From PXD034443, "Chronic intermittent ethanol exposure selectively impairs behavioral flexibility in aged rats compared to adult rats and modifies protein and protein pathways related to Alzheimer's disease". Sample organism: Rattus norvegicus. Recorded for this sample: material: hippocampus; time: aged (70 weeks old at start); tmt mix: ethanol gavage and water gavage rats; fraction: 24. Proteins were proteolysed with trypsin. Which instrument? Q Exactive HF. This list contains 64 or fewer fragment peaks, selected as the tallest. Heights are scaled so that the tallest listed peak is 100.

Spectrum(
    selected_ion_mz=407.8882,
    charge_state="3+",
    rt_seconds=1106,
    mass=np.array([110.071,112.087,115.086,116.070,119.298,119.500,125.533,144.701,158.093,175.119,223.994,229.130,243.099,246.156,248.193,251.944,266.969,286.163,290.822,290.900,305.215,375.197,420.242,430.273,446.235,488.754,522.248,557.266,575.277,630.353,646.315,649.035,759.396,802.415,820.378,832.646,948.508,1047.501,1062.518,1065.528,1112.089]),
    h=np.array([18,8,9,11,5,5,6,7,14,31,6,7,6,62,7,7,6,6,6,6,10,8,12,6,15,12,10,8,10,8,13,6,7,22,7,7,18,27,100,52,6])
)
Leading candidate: (+304.21)-DRAEAEAR, probability 0.99
Mods: a TMTpro tag on the N-terminus
Elemental formula: C43[13C]7H85N15[15N]2O18
Monoisotopic mass: 1220.6434 Da
Explained intensity: 41%
Observed mass: 1220.643 Da
Order not shown by the fragments: none
What each peak is: y1 (175.119); y2 (246.156); y3 (375.197); y4 (446.235); y5 (575.277); y6 (646.315); y7 (802.415); b1 (420.242); b6 2+ (488.754); y1-NH3 (158.093); y2-NH3 (229.130); y5-H2O (557.266); b3-NH3 (630.353); b4-NH3 (759.396); immonium R-NH3 (112.087); whole tag (305.215)